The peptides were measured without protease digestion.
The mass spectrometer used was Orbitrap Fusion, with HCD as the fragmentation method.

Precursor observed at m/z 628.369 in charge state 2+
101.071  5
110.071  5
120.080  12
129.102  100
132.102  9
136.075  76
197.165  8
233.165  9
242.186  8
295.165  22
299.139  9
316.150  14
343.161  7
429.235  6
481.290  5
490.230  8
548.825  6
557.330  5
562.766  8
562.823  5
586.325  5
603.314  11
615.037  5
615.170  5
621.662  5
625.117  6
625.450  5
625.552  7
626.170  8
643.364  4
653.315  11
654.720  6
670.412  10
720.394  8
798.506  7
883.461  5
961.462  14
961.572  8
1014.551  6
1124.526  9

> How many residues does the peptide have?
Its length is 10 residues.

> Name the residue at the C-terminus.
L/I = leucine or isoleucine.

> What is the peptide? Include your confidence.
  KLSDLLKYYL - 99%

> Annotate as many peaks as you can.
136.075: imm. Y
295.165: y2+
316.150: int. LSD
670.412: b6+
132.102: y1+
961.572: b8+
242.186: b2+
798.506: b7+
429.235: int. LSDL
1014.551: y8+
586.325: y4+
562.823: b9++
481.290: b8++
557.330: b5+
Likely also present: FLNDITEQYL/2 at m/z 628.31, with b4+ 490.230, b5+ 603.314, y5+ 653.315, b8+ 961.462, b9+ 1124.526